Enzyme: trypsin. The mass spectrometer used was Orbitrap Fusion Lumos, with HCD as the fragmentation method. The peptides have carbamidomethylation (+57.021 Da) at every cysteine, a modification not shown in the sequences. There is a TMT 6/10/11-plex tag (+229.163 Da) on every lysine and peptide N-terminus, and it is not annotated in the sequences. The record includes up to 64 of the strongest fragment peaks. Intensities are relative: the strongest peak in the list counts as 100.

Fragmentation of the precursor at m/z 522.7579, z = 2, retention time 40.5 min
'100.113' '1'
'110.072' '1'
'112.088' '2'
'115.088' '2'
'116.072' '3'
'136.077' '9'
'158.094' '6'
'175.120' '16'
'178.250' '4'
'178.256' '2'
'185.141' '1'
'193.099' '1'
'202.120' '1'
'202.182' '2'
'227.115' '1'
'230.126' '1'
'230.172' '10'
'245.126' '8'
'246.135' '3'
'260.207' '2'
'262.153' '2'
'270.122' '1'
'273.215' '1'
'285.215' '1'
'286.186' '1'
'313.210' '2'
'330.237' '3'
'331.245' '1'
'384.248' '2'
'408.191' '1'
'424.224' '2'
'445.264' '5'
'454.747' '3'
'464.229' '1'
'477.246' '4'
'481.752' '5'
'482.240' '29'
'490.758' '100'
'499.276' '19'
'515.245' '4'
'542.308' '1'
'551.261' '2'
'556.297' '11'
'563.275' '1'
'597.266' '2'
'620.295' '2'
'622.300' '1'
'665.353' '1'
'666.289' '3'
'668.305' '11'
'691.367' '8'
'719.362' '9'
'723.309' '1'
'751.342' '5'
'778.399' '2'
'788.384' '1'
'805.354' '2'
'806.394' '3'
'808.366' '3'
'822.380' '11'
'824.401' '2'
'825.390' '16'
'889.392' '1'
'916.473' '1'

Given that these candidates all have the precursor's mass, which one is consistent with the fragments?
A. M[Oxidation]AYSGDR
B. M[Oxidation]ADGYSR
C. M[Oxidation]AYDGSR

B, sequence M[Oxidation]ADGYSR. Totals of matched b and y ions: 3 for A, 7 for B and 4 for C.

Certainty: 0.99
Fragment matches: 112.088 immonium R-17; 136.077 immonium Y; 158.094 y(1)-17; 175.120 y(1); 230.172 tag ion; 245.126 y(2)-17; 262.153 y(2); 384.248 b(2)-64; 408.191 y(3)-17; 464.229 y(4)-18; 482.240 y(4); 490.758 p-64^2; 499.276 b(3)-64; 556.297 b(4)-64; 563.275 b(3); 597.266 y(5); 620.295 b(4); 668.305 y(6); 719.362 b(5)-64; 806.394 b(6)-64